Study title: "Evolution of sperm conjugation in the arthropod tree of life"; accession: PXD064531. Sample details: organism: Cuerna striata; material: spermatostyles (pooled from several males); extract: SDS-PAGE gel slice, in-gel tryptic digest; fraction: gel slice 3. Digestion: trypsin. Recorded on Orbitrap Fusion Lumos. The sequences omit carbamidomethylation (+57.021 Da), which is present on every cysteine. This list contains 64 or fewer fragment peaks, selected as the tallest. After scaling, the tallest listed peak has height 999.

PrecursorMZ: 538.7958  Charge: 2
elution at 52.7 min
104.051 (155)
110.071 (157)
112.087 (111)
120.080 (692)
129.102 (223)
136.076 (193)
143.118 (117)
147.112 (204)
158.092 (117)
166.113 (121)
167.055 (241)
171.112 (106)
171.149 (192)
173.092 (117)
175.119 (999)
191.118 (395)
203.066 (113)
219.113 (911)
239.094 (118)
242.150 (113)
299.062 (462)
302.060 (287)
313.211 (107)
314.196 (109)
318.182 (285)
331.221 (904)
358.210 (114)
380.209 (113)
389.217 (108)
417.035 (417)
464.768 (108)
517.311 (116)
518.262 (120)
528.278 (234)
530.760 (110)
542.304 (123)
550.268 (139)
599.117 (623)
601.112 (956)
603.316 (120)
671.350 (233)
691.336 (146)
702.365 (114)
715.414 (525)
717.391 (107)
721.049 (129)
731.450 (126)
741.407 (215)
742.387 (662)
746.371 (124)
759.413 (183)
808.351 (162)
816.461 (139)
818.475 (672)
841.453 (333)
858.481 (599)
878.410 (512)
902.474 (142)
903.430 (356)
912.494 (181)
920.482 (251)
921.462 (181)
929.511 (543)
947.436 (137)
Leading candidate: FAVAEIN[Deamidated]RR 99%
Elemental formula: C47H77N15O14 | Calculated monoisotopic mass: 1075.5774 Da | Precursor error: -0.4 ppm | Explained intensity: 49% | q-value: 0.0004 | Neutral mass: 1075.577 Da
Assignments:
112.087	imm(R-NH3)
120.080	imm(F)
143.118	AV-CO internal
158.092	y1-NH3
171.112	AV internal
175.119	y1
191.118	a2
219.113	b2
242.150	AVA internal
313.211	y2-H2O
314.196	y2-NH3
318.182	b3
331.221	y2
380.209	y6(2+)
389.217	b4
518.262	b5
542.304	y4-NH3
671.350	y5-NH3
741.407	y6-H2O
742.387	y6-NH3
746.371	b7
759.413	y6
841.453	y7-NH3
858.481	y7
902.474	b8
912.494	y8-NH3
929.511	y8